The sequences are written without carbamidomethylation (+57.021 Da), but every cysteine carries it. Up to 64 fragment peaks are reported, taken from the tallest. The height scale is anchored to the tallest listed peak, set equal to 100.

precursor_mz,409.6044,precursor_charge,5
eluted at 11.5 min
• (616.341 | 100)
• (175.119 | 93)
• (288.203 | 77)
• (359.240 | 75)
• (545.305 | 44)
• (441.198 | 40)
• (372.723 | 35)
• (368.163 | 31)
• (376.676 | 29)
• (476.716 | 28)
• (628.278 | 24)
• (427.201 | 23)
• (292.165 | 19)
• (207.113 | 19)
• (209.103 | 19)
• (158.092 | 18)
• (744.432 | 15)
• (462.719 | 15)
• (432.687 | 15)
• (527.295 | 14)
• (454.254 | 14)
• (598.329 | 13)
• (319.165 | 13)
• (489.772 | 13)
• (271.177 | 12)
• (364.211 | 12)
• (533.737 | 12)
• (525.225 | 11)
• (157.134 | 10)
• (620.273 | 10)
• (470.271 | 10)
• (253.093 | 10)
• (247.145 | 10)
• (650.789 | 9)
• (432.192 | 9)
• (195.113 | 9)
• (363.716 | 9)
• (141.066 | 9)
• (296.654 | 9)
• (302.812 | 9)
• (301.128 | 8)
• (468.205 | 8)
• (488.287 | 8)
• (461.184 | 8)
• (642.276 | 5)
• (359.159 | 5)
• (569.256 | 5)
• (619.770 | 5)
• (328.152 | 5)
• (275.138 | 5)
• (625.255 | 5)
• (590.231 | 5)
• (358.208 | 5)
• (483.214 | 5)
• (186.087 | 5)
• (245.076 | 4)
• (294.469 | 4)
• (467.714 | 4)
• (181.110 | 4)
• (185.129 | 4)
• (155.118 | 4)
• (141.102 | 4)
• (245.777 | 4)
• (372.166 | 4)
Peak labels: y6 616.341; y1 175.119; y2 288.203; y3 359.240; y5 545.305; b7^2+ 441.198; y7^2+ 372.723; b6-NH3^2+ 368.163; b6^2+ 376.676; b8^2+ 476.716; b2 292.165; internal-HA 209.103; y1-NH3 158.092; y7 744.432; b7-NH3^2+ 432.687; y5-H2O 527.295; y8^2+ 454.254; y6-H2O 598.329; b5^2+ 319.165; y9^2+ 489.772; y2-NH3 271.177; y7-NH3^2+ 364.211; b9^2+ 533.737; b9-NH3^2+ 525.225; internal-AI-CO 157.134; y4-H2O 470.271; internal-HD 253.093; b11^2+ 650.789; b7-H2O^2+ 432.192; y7-H2O^2+ 363.716; internal-YH 301.128; b8-NH3^2+ 468.205; y4 488.287; b11-NH3^2+ 642.276; b10^2+ 569.256; b2-NH3 275.138; internal-AN 186.087; internal-DE 245.076; b7^3+ 294.469; b8-H2O^2+ 467.714; internal-HA-CO 181.110; internal-AI 185.129; internal-YHA 372.166
Matches:
  KYHAHDEANAYKAGEAIR, almost certain
Chemical formula: C89H134N28O28
Mass error: -3.2 ppm
Bonds covered: 14 of 17
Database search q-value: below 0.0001
Protein: Small ribosomal subunit protein uS17 (rpsQ, B8H4E3)
Taxon: Caulobacter vibrioides
Measured neutral mass: 2042.986 Da
Residues the ladder does not order: K1-Y2, H3-H5

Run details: Species sampled: Caulobacter vibrioides. The peptides come from proteins digested with trypsin. Instrument: Q Exactive Plus (fragmentation by HCD).